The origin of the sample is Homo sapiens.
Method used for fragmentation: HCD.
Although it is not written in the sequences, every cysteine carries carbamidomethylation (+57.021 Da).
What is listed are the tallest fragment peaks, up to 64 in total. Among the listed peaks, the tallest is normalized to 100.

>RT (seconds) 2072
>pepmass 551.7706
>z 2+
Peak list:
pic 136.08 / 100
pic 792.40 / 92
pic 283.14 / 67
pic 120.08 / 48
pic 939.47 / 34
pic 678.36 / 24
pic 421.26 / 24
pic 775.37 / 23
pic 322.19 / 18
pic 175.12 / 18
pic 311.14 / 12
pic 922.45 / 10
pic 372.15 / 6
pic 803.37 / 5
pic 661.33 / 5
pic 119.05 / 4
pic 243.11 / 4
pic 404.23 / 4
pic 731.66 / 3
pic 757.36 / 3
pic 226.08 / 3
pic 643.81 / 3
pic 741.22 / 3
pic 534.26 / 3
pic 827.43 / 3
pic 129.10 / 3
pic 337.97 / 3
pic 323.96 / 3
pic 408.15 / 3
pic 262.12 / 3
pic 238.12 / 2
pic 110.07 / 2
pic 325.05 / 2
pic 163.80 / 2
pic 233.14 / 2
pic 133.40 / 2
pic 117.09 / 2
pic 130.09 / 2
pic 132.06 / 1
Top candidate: YFNQEVFR (prob. 0.99)
Molecular formula: C52H71N13O14 | Calculated mass: 1101.5243 Da | Precursor error: +2.1 ppm | From protein: Inositol polyphosphate-5-phosphatase A (INPP5A, Q14642)
Fragment matches:
120.08 imm. F
136.08 imm. Y
175.12 y1
243.11 int NQ
262.12 int FN
283.14 a2
311.14 b2
322.19 y2
372.15 int NQE
404.23 y3-NH3
408.15 b3-NH3
421.26 y3
661.33 y5-NH3
678.36 y5
775.37 y6-NH3
792.40 y6
922.45 y7-NH3
939.47 y7